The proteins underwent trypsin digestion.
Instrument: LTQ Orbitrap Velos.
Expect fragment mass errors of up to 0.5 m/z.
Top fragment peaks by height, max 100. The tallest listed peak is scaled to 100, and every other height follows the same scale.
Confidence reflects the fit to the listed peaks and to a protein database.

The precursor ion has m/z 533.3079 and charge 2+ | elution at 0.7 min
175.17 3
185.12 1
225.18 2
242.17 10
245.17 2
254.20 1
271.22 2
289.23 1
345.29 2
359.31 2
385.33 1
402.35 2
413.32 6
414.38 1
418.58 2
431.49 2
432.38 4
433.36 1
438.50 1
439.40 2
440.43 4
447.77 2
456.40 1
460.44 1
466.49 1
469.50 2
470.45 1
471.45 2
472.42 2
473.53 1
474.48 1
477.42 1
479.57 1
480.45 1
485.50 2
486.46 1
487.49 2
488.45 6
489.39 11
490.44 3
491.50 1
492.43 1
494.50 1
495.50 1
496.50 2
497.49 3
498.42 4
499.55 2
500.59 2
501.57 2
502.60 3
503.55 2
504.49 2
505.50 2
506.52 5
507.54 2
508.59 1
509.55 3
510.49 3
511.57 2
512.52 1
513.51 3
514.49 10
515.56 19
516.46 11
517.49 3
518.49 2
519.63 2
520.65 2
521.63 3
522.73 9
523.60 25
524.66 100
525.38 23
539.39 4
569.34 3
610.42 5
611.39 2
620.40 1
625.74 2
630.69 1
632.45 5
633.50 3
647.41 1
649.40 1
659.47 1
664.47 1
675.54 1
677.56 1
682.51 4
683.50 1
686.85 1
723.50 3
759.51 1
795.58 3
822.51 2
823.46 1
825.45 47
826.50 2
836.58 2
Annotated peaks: 175.17 (y1 +R), 402.35 (y3 +LN), 539.39 (y4 +H), 610.42 (y5 +A), 723.50 (y6 +L), 836.58 (y7 +L), 510.49 (b5-NH3), 524.66 (parent-H2O++), 611.39 (y5 iso1)
Suggested sequence: QTLLAHLNR
Posterior probability: 99%
Mods: none; Calculated monoisotopic mass: 1064.6091 Da; Error: -7.3 ppm; Intensity explained: 27%; Cleavages seen: 6 of 8; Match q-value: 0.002; Order not shown by the fragments: Q1-T2, L7-N8